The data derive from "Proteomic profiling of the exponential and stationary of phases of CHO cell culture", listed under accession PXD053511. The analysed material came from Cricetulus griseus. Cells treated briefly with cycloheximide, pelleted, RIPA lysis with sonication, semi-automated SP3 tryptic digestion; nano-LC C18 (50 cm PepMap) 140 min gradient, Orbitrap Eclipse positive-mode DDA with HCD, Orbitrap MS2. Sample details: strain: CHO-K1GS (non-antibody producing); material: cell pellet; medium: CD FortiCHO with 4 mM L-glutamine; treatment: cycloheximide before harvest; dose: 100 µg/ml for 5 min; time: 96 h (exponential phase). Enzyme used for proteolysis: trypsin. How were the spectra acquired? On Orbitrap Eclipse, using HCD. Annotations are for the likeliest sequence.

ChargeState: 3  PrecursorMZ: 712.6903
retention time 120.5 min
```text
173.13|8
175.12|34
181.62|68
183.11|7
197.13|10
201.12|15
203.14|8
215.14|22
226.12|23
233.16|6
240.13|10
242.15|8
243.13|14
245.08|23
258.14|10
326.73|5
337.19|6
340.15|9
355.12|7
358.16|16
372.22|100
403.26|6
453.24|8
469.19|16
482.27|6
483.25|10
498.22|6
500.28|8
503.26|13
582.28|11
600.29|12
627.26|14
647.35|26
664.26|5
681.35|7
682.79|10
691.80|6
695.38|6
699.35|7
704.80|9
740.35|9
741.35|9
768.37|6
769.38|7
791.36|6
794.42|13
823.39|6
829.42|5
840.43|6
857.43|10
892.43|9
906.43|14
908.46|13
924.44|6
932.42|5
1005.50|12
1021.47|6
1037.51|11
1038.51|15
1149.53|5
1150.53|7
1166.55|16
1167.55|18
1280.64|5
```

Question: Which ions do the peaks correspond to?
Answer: 372.22 [y3]; 500.28 [y4]; 647.35 [y5]; 794.42 [y6]; 908.46 [y7]; 1037.51 [y8]; 1166.55 [y9]; 243.13 [b2]; 358.16 [b3]; 600.29 [b5]; 699.35 [b6]; 857.43 [b8]; 258.14 [y2-NH3]; 482.27 [y4-H2O]; 483.25 [y4-NH3]; 340.15 [b3-H2O]; 469.19 [b4-H2O]; 582.28 [b5-H2O]; 681.35 [b6-H2O]; 768.37 [b7-H2O]; 215.14 [a2]; 226.12 [int(QP)]; 245.08 [int(DE)]; 1167.55 [y9 iso1]

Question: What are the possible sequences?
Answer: ELDELVSAIEENFFQPQK (0.99)

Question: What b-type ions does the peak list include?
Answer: b2, b3, b5, b6 and b8.

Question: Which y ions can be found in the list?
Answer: y3, y4, y5, y6, y7, y8 and y9.

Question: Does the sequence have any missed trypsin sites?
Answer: No site was missed.

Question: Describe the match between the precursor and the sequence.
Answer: The calculated m/z comes out at 712.6880, for an error of +3.2 ppm.